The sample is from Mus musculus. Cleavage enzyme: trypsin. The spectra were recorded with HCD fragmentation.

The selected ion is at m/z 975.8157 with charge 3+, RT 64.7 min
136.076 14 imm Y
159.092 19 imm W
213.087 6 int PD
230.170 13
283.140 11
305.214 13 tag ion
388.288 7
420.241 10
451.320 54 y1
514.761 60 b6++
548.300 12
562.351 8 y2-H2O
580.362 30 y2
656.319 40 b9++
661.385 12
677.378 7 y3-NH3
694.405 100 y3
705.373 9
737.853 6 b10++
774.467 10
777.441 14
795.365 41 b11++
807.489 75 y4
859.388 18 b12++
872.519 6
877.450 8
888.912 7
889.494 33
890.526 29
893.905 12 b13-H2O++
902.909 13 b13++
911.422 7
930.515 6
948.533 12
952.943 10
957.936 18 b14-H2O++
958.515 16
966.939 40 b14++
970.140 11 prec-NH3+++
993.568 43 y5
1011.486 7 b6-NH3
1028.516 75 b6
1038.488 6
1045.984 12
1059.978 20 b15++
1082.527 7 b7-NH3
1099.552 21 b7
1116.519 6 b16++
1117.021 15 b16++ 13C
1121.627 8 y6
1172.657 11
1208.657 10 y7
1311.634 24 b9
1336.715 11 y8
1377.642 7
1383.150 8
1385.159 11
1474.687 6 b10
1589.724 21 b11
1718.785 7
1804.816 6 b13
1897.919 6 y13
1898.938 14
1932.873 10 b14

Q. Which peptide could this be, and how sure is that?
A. [TMTpro]-RYTMGDAPDYDQSQWLNEK[TMTpro] [0.99]

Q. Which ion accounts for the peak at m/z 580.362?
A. The signal at m/z 580.362 is annotated y2: the last 2 residues (EK), charge 1+.